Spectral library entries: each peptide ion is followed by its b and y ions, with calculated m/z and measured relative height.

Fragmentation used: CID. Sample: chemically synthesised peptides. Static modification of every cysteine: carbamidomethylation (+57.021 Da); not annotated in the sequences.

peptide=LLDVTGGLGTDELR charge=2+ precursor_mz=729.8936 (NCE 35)
227.175	4	b2
288.203	5	y2
342.202	23	b3
417.246	4	y3
430.727	1	y8^2
441.271	10	b4
509.762	5	y10^2
532.273	12	y4
542.318	14	b5
559.296	2	y11^2
599.340	8	b6
616.810	9	y12^2
633.320	16	y5
656.361	12	b7
673.352	4	y13^2
690.342	100	y6
769.445	34	b8
803.426	16	y7
826.467	6	b9
860.447	32	y8
917.469	79	y9
927.515	4	b10
1018.516	81	y10
1042.542	3	b11
1117.585	12	y11
1171.584	4	b12
1232.612	21	y12
1284.668	3	b13

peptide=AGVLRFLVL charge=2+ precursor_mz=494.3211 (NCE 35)
228.134	2	b3
231.170	20	y2
341.218	2	b4
379.240	12	b7^2
380.758	2	y6^2
428.774	100	b8^2
430.292	7	y7^2
458.803	2	y8^2
644.388	3	b6
647.424	5	y5
757.472	54	b7
760.508	6	y6
856.540	40	b8
859.576	1	y7

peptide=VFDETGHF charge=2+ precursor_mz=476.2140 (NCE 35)
166.086	2	y1
247.144	31	b2
360.167	5	y3
362.171	7	b3
393.674	2	b7^2
426.680	6	y7^2
461.214	10	y4
491.214	3	b4
590.257	8	y5
592.261	2	b5
705.284	100	y6
786.342	3	b7
852.352	9	y7

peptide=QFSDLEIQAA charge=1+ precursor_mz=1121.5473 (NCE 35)
402.235	2	y4
531.277	3	y5
591.277	5	b5
644.361	2	y6
720.320	22	b6
759.388	2	y7
833.404	63	b7
846.420	7	y8
961.463	55	b8
1032.500	100	b9

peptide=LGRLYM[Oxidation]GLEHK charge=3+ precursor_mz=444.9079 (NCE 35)
147.113	5	y1
284.172	14	y2
292.164	7	y5^2
302.184	7	b5^2
327.214	7	b3
365.681	16	y6^2
375.702	21	b6^2
404.213	7	b7^2
413.214	19	y3
440.298	2	b4
460.755	9	b8^2
503.755	2	y8^2
525.276	9	b9^2
526.298	9	y4
581.805	12	y9^2
583.320	60	y5
593.805	49	b10^2
603.361	47	b5
610.316	100	y10^2
730.355	9	y6
750.397	5	b6
807.418	7	b7
1049.545	5	b9